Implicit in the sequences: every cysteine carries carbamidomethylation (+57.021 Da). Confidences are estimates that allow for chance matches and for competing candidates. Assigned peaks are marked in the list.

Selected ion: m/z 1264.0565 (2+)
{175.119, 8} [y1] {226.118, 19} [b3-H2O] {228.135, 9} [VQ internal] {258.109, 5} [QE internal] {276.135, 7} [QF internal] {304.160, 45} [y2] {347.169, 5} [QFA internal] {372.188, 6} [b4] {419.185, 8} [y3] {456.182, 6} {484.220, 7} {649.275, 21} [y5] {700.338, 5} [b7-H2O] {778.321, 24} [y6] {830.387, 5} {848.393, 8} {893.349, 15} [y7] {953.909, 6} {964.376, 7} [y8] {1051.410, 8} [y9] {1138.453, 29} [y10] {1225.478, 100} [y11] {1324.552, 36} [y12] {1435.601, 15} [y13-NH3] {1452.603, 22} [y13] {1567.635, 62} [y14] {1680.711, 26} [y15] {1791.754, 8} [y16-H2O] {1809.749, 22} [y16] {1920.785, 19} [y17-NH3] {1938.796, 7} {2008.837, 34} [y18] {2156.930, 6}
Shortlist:
1. GSVQFAQEIDQVSSSADETEDER [firm]
Modified residues: none
Elemental formula: C102H159N29O46
Calculated monoisotopic mass: 2526.0994 Da
Cleavages seen: 17 of 22
Order not fixed by the main ion series: G1-Q4, A6-Q7, T19-E20

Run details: The study's record names Macaca mulatta and Rattus norvegicus. Sample conditions: material: dorsolateral prefrontal cortex; time: 7 years of age; age group: young; extract: heat-stable fraction, total lysate (unenriched). Enzymatic digestion was performed using trypsin. For these measurements the instrument was Q Exactive.